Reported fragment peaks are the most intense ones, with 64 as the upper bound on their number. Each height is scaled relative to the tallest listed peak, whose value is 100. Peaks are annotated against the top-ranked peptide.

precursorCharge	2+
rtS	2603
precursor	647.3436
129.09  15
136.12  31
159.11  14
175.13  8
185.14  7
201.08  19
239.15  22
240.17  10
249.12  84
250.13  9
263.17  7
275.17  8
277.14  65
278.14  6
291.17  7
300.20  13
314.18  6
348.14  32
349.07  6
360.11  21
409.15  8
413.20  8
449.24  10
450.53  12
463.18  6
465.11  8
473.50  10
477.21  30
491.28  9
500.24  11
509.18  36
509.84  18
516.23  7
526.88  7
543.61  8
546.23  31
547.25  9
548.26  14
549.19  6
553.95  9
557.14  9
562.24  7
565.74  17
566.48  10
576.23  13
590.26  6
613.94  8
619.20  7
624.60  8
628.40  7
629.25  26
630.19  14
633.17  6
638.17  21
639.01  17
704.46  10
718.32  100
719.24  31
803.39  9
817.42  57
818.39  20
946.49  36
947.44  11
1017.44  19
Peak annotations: y1 +R (175.13); y2 +K(+57.02) (360.11); y4 +GE (546.23); y6 +AT (718.32); y7 +V (817.42); y7++ (409.15); y8 +E (946.49); y9 +A (1017.44); y9++ (509.18); y10++ +L (565.74); b2 +YL (277.14); b3 +A (348.14); b4 +E (477.21); b5 +V (576.23); a2 (249.12); a4 (449.24); a5 (548.26); a6 (619.20); b6-H2O or y5-H2O (629.25); precursor-H2O++ (638.17); y4 isotope (547.25); y6 isotope (719.24); y7 isotope (818.39); y8 isotope (947.44)
Sequence: YLAEVATGEK(+57.02)R
How sure: moderate, 75%
Other possibilities: none found

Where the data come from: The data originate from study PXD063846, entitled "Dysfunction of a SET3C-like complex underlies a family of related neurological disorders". Taxon: Mus musculus. Conditions of this sample: material: cells; treatment: bait: wild-type EGFP-ANKRD11. Peptides were generated by digestion with trypsin. Frag. method: HCD. Fragments were measured at unit resolution, so match them within 0.5 m/z.